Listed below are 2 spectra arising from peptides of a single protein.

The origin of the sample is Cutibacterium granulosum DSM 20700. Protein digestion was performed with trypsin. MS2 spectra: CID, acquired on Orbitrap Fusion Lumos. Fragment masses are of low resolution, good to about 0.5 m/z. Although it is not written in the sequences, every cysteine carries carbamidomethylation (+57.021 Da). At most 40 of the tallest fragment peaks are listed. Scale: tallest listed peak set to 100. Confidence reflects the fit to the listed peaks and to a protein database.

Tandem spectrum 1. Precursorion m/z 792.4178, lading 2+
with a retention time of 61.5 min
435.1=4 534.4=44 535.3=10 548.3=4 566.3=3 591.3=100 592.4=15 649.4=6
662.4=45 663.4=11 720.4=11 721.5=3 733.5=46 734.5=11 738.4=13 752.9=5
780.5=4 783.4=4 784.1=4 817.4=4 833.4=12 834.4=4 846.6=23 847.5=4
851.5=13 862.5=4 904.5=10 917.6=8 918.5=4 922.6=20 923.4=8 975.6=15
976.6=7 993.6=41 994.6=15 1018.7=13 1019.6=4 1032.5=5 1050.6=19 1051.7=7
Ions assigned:
  534.4 y4+
  591.3 y5+ +G
  662.4 y6+ +A
  733.5 y7+ +A
  846.6 y8+ +I
  917.6 y9+ +A
  1018.7 y10+ +T
  566.3 b5+
  738.4 b7+ +TA
  851.5 b8+ +I
  922.6 b9+ +A
  993.6 b10+ +A
  1050.6 b11+ +G
  435.1 b4-H2O+
  548.3 b5-H2O+
  649.4 b6-H2O+
  720.4 b7-H2O+
  833.4 b8-H2O+
  904.5 b9-H2O+
  975.6 b10-H2O+
  1032.5 b11-H2O+
  783.4 prec-H2O++
  535.3 y4+ 13C
  592.4 y5+ 13C
  663.4 y6+ 13C
  721.5 b7-H2O+ 13C
  734.5 y7+ 13C
  834.4 b8-H2O+ 13C
  847.5 y8+ 13C
  918.5 y9+ 13C
  923.4 b9+ 13C
  976.6 b10-H2O+ 13C
  994.6 b10+ 13C
  1019.6 y10+ 13C
  1051.7 b11+ 13C
Best hit: MASYLTAIAAGPYVR [firm, 99%]

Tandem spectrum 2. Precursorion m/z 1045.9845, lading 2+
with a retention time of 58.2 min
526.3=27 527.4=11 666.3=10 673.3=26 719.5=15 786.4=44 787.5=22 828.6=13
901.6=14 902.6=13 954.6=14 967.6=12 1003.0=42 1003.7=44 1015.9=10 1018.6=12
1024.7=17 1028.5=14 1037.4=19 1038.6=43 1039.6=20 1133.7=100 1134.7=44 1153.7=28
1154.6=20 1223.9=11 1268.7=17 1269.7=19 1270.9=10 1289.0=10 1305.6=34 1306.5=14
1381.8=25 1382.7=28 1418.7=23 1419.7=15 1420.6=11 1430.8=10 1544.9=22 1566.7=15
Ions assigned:
  526.3 y4+
  673.3 y5+ +F
  786.4 y6+ +I
  901.6 y7+ +D
  1038.6 y8+ +H
  1153.7 y9+ +D
  1268.7 y10+ +D
  1381.8 y11+ +L
  1544.9 y12+ +Y
  1305.6 b11+
  1418.7 b12+ +I
  1037.4 prec-H2O++
  527.4 y4+ 13C
  787.5 y6+ 13C
  1039.6 y8+ 13C
  1154.6 y9+ 13C
  1306.5 b11+ 13C
  1419.7 b12+ 13C
Best hit: ASMEQYLDDHDIFHITR [firm, 99%]

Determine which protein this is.
Aminopeptidase N (L860_00670, A0A9X5R3L7).

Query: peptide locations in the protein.
MASYLTAIAAGPYVR (187-201), ASMEQYLDDHDIFHITR (223-239).

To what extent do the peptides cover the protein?
4% coverage, from 32 of 854 residues.